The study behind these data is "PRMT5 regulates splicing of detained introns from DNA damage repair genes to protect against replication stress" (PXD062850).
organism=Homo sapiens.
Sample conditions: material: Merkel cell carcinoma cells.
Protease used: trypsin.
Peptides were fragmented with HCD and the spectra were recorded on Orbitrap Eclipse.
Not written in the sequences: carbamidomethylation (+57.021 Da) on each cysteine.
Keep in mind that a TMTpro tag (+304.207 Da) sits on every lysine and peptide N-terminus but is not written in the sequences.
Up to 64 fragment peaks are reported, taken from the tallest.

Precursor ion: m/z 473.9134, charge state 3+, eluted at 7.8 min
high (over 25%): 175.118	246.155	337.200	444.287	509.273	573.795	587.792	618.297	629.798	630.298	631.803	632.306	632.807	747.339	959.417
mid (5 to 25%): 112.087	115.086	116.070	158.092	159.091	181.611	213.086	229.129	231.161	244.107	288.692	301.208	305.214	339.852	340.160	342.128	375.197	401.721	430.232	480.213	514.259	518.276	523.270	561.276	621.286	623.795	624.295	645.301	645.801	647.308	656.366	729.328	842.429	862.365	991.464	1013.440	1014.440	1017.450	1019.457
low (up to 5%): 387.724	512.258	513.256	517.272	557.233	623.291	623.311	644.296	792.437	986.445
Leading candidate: RPDEGWEAR [99%]
Chemical formula: C55[13C]7H95N17[15N]2O19
Theoretical neutral mass: 1418.7227 Da
Precursor error: -3.1 ppm
Intensity explained: 59%
Species: Homo sapiens
Precursor neutral mass: 1418.718 Da
Assigned peaks: {"112.087": "imm. R-NH3", "158.092": "y(1)-NH3", "159.091": "imm. W", "175.118": "y(1)", "213.086": "internal PD", "229.129": "y(2)-NH3", "231.161": "b(1)++", "244.107": "internal GW", "246.155": "y(2)", "305.214": "whole tag", "337.200": "b(3)++", "342.128": "internal PDE", "375.197": "y(3)", "401.721": "b(4)++", "430.232": "b(5)++", "480.213": "y(8)++", "523.270": "b(6)++", "561.276": "y(4)", "587.792": "b(7)++", "618.297": "y(5)", "623.311": "b(8)++", "656.366": "b(3)-NH3", "729.328": "y(6)-H2O", "747.339": "y(6)", "842.429": "b(5)-NH3", "862.365": "y(7)", "959.417": "y(8)"}